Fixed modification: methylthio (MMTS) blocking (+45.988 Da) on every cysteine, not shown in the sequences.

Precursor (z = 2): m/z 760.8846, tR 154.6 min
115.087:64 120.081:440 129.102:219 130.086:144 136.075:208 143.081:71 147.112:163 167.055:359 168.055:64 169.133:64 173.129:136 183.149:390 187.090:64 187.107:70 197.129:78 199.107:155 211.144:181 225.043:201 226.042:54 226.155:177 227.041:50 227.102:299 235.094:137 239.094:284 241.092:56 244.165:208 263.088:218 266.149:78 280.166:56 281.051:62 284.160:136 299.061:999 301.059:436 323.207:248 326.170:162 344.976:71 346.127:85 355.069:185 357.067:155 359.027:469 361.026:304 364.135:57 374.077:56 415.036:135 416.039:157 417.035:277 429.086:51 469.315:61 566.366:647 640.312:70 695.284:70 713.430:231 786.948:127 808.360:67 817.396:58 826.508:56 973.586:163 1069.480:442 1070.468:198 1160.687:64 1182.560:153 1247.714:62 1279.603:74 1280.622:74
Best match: AAVPLGGFLCNVADK
Estimated confidence: 99%
Chemical formula: C67H109N17O19S2
Monoisotopic mass: 1519.7527 Da
Bonds covered: 7 of 14
Taxon: Homo sapiens
Residues the ladder does not order: G6-F8, C10-D14
Fragment matches:
115.087 64 a2
120.081 440 imm F
129.102 219 y1-18
130.086 144 y1-17
136.075 208 unassigned
143.081 71 b2
147.112 163 y1
167.055 359 unassigned
168.055 64 unassigned
169.133 64 unassigned
173.129 136 unassigned
183.149 390 unassigned
187.090 64 unassigned
187.107 70 unassigned
197.129 78 unassigned
199.107 155 unassigned
211.144 181 unassigned
225.043 201 unassigned
226.042 54 unassigned
226.155 177 unassigned
227.041 50 unassigned
227.102 299 unassigned
235.094 137 unassigned
239.094 284 unassigned
241.092 56 unassigned
244.165 208 unassigned
263.088 218 unassigned
266.149 78 unassigned
280.166 56 unassigned
281.051 62 unassigned
284.160 136 unassigned
299.061 999 unassigned
301.059 436 unassigned
323.207 248 unassigned
326.170 162 unassigned
344.976 71 unassigned
346.127 85 unassigned
355.069 185 unassigned
357.067 155 unassigned
359.027 469 unassigned
361.026 304 unassigned
364.135 57 unassigned
374.077 56 unassigned
415.036 135 unassigned
416.039 157 unassigned
417.035 277 unassigned
429.086 51 unassigned
469.315 61 unassigned
566.366 647 unassigned
640.312 70 y12^2
695.284 70 y6
713.430 231 unassigned
786.948 127 unassigned
808.360 67 y7
817.396 58 unassigned
826.508 56 unassigned
973.586 163 unassigned
1069.480 442 y10
1070.468 198 unassigned
1160.687 64 unassigned
1182.560 153 y11
1247.714 62 unassigned
1279.603 74 y12
1280.622 74 unassigned

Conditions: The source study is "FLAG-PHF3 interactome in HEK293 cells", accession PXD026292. The specimen is from Homo sapiens. Recorded for this sample: strain: HEK293T; material: cells (anti-FLAG immunoprecipitate); treatment: empty vector control; time: 48 h after transfection; extract: glycine eluate, trypsin digest. For digestion, trypsin was used. How were the spectra acquired? On Q Exactive, using HCD.